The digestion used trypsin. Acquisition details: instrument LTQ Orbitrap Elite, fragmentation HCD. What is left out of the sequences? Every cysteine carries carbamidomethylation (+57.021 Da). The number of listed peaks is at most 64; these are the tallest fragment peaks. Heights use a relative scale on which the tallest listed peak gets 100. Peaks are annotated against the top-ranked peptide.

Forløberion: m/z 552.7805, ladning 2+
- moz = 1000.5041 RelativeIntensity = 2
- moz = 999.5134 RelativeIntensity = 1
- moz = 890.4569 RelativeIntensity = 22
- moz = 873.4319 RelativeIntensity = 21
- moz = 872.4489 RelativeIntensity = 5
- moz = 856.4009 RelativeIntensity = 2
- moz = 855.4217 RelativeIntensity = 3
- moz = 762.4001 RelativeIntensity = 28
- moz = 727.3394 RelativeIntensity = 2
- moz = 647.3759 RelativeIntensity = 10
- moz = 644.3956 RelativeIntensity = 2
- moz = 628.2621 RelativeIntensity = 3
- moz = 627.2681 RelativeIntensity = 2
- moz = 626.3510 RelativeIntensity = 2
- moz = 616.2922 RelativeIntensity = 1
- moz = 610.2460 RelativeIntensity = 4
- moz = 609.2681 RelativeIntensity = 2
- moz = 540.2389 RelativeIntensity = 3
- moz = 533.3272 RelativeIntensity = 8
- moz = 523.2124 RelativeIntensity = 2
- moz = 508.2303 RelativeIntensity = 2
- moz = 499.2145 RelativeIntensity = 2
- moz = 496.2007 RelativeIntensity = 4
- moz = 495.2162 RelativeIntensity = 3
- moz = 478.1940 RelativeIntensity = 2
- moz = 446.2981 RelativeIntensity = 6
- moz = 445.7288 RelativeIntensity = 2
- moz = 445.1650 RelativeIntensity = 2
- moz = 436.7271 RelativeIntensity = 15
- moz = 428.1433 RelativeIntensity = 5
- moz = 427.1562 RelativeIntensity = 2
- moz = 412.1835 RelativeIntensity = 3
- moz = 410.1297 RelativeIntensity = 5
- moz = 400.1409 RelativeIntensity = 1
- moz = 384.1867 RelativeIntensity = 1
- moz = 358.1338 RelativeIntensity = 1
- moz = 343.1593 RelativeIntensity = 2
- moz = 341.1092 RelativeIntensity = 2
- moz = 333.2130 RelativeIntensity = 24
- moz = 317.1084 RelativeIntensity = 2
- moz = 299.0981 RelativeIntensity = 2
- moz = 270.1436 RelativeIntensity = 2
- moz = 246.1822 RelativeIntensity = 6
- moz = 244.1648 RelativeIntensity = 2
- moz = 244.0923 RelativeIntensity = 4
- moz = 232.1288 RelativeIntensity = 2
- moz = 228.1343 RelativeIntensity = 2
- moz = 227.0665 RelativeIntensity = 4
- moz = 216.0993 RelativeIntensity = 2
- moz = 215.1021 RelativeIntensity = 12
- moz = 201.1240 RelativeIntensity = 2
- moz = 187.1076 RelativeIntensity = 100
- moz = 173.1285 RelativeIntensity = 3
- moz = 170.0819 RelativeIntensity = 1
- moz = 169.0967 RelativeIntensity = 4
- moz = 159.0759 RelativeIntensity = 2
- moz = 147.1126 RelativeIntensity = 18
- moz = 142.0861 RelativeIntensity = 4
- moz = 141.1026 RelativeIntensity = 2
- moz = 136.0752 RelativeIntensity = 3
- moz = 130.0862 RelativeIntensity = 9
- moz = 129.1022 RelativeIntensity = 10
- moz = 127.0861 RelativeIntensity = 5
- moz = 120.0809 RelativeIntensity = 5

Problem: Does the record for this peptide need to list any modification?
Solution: No, none.

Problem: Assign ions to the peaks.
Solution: 129.1022 [y1-H2O] | 130.0862 [y1-NH3] | 147.1126 [y1] | 173.1285 [internal SI-CO] | 187.1076 [a2] | 201.1240 [internal SI] | 215.1021 [b2] | 216.0993 [internal QD-CO] | 228.1343 [internal VQ] | 244.0923 [internal QD] | 246.1822 [y2] | 299.0981 [internal DNS-H2O] | 317.1084 [internal DNS] | 333.2130 [y3] | 343.1593 [b3] | 358.1338 [internal QDN] | 436.7271 [y8-H2O²⁺] | 445.1650 [internal QDNS] | 445.7288 [y8²⁺] | 446.2981 [y4] | 533.3272 [y5] | 647.3759 [y6] | 762.4001 [y7] | 872.4489 [y8-H2O] | 873.4319 [y8-NH3] | 890.4569 [y8]

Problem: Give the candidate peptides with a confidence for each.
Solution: DVQDNSISVK (very high)

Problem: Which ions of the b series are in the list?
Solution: b2 and b3.

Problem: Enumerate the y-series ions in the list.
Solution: y1, y2, y3, y4, y5, y6, y7 and y8.

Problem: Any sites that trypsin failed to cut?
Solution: Missed cleavages: none.